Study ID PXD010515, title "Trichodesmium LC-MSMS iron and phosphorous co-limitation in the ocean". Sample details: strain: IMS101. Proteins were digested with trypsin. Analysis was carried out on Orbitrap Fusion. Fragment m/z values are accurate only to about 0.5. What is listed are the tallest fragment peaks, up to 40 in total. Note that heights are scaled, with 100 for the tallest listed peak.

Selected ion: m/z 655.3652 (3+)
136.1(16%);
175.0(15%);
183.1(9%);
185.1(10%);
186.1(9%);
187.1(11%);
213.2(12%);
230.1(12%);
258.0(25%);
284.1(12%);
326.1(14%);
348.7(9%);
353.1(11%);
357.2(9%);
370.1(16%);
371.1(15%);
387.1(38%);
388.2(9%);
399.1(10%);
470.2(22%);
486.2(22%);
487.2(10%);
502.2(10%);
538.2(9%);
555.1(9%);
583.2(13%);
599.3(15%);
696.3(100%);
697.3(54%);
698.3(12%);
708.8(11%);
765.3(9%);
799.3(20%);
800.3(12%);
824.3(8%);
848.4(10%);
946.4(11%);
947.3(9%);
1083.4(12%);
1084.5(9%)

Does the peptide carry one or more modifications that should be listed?
Nope.

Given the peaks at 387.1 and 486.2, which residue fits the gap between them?
Gap of 99.1 observed, consistent with residue mass 99.1 for valine (V).

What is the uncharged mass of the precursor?
Applying (m/z − 1.00728) × 3 yields 1963.074 Da.

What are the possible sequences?
ADAIVLLGQGTTQPIVPDR
Match probability: 0.99

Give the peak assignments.
y(1) 175.0, y(3) 387.1, y(4) 486.2, y(5) 599.3, y(7) 824.3, y(10) 1083.4, b(2) 187.1, b(3) 258.0, b(5) 470.2, b(6) 583.2, y(3)-NH3 370.1, b(4)-H2O 353.1, a(3) 230.1, y(6)^2+ or b(7)^2+ 348.7, y(6) or b(7) 696.3, y(3) isotope 388.2, y(10) isotope 1084.5

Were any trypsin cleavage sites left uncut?
None.